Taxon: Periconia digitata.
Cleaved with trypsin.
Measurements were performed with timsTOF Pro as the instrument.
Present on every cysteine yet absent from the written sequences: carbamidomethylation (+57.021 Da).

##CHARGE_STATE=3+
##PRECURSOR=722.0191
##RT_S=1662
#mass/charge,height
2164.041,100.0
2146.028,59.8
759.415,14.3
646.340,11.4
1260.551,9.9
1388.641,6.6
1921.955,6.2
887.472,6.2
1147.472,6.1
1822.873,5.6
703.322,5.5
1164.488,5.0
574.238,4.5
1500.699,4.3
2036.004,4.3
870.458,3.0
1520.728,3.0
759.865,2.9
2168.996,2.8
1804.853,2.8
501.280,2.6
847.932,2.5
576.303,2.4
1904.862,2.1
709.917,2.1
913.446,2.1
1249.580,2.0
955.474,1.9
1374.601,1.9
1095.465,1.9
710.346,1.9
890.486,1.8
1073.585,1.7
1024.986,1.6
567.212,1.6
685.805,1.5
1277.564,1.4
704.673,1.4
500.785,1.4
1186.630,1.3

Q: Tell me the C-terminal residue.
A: Lysine, written K.

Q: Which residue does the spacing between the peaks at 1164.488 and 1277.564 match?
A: Between the peaks lies a gap of 113.076, matching leucine or isoleucine (L/I), for which the residue mass is 113.084.

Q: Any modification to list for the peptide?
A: None to report.

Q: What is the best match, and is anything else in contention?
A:
1. QNVQGAHQDDALQLAEADLK, 0.99

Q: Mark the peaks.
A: 646.340 = y(6) | 759.415 = y(7) | 887.472 = y(8) | 500.785 = y(9)++ | 1186.630 = y(11) | 847.932 = y(16)++ | 1822.873 = y(17) | 1921.955 = y(18) | 2036.004 = y(19) | 1164.488 = b(11) | 1277.564 = b(12) | 703.322 = b(13)++ | 759.865 = b(14)++ | 1904.862 = b(18) | 870.458 = y(8)-NH3 | 1804.853 = y(17)-H2O | 1147.472 = b(11)-NH3 | 574.238 = b(11)-NH3++ | 1260.551 = b(12)-NH3 | 1388.641 = b(13)-NH3 | 1500.699 = b(14)-H2O | 1249.580 = a(12) | 2164.041 = prec